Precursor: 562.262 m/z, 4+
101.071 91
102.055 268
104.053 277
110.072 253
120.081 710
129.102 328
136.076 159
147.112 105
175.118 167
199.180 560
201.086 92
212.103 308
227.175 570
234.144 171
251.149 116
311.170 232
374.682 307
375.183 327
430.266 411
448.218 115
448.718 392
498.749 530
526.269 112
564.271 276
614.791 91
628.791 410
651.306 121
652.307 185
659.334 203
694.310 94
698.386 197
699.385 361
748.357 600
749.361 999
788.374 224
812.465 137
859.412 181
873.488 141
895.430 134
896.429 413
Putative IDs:
1) KAVSMHEVNMEMAENDPVSK (highly likely, 90%)
Molecular formula: C92H152N26O33S3
Share of listed intensity explained: 33%
Bond coverage: 9 of 19
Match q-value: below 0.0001
Precursor neutral mass: 2245.019 Da
Residues whose order the peaks leave open: K1-N9, N15-D16, P17-V18
Labelled peaks: y1 at 147.112, y2 at 234.144, y4 at 430.266, y6 at 659.334, y7 at 788.374, y8 at 859.412, b9++ at 498.749, b10++ at 564.271, b11++ at 628.791, b12++ at 694.310, y1-H2O at 129.102, Imm-E at 102.055, Imm-M at 104.053, Imm-H at 110.072

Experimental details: Organism(s): Mus musculus. The digestion used trypsin.